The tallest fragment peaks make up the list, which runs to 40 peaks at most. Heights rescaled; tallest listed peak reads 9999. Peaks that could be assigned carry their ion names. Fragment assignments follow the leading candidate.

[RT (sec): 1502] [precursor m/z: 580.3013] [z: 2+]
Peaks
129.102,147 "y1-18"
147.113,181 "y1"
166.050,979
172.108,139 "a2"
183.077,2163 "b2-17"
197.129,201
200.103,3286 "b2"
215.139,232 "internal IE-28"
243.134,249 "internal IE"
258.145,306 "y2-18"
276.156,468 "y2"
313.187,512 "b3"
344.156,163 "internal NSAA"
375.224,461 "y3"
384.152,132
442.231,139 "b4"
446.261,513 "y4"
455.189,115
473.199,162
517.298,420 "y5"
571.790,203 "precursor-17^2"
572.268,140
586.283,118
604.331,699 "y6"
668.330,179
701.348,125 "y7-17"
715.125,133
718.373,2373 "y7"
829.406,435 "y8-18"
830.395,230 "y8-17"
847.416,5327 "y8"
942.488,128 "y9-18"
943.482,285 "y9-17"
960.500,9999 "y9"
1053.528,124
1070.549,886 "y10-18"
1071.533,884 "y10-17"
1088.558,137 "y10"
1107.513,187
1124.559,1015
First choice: AQIENSAAVEK (0.99)
Error: -0.0 ppm
Intensity explained: 90%
Bond coverage: 10 of 10
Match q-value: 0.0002
Organism: Homo sapiens
Observed mass: 1158.588 Da
Order not shown by the fragments: none

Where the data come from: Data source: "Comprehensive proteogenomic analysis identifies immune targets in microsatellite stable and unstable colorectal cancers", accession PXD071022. Organism(s): Homo sapiens. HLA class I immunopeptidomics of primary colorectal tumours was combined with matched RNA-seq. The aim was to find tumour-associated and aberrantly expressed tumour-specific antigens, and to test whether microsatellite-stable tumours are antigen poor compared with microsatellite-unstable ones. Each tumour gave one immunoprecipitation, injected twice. Which protease was used? None; the peptides were measured undigested. MS used: Orbitrap Ascend.